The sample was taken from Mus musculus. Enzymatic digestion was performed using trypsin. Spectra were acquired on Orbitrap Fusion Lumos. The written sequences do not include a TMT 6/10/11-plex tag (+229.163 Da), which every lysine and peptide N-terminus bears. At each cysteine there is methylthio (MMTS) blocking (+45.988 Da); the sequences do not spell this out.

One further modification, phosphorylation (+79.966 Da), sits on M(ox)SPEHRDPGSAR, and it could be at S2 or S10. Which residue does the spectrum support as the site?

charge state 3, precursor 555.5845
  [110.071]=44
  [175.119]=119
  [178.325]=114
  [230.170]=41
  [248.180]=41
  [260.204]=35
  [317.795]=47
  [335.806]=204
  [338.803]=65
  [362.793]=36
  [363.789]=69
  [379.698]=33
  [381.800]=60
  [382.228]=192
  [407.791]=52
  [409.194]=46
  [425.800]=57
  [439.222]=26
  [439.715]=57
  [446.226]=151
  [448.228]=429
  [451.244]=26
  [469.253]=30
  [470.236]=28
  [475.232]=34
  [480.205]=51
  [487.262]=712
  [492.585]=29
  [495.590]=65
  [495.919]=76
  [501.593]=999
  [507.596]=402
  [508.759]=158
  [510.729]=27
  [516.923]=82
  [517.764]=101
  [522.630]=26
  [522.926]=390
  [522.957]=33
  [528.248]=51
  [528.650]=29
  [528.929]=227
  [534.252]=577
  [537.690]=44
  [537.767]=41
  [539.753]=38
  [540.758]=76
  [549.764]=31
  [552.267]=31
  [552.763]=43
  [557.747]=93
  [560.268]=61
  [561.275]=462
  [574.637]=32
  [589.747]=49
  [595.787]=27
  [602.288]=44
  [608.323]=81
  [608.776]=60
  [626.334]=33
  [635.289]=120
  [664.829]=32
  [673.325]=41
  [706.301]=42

Compatible with y8++ at 448.228, y5 at 487.262 and y10++ at 561.275: S2. Not compatible: S10. It is on S2, making the peptide M(ox)S(ph)PEHRDPGSAR.

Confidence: 99%
Fragment matches:
175.119	y1
487.262	y5
602.288	y6
379.698	y7++
448.228	y8++
561.275	y10++
589.747	b7++
469.253	y5-H2O
470.236	y5-NH3
439.222	y8-H2O++
439.715	y8-NH3++
552.267	y10-H2O++
552.763	y10-NH3++
595.787	y11-H3PO4++
446.226	b2-H3PO4
480.205	b2-CH4SO
706.301	b4-CH4SO
540.758	b7-H3PO4++
522.926	p-H3PO4+++
534.252	p-CH4SO+++
409.194	HRD internal
635.289	PEHRD internal
110.071	Imm-H
230.170	whole tag